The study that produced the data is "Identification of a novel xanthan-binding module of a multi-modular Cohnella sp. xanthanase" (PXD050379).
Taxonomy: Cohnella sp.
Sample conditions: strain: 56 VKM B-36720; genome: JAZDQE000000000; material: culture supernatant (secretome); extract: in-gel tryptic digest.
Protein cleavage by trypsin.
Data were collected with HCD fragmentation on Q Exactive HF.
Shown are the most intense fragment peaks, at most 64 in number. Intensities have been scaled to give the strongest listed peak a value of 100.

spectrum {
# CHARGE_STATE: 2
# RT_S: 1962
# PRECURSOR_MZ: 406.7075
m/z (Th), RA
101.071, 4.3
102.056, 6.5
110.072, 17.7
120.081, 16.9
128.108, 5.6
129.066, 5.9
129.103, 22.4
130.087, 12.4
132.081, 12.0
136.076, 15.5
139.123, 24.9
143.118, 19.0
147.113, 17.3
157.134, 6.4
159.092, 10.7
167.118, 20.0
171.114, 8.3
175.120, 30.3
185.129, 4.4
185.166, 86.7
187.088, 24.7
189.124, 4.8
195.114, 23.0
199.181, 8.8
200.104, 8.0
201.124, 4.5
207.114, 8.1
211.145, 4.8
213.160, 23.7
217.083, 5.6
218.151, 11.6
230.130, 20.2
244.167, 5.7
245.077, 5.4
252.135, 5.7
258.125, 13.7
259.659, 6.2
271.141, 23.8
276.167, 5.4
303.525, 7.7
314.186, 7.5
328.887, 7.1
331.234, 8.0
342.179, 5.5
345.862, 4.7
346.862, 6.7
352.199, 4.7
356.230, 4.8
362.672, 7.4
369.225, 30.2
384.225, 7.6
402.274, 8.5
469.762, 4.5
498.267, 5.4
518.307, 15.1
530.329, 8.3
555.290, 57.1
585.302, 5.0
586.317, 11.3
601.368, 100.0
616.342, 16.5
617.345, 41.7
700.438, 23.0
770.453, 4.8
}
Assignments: 102.06 [imm(E)], 159.09 [imm(W)], 175.12 [y1], 230.13 [a2], 258.13 [b2], 352.20 [y3-NH3], 362.67 [y6-NH3++], 369.23 [y3], 498.27 [y4], 555.29 [y5]
First choice: AWGEPPR, high
Modifications: none
Calculated monoisotopic mass: 811.3977 Da
Backbone bonds with an ion: 4 of 6
Observed mass: 811.400 Da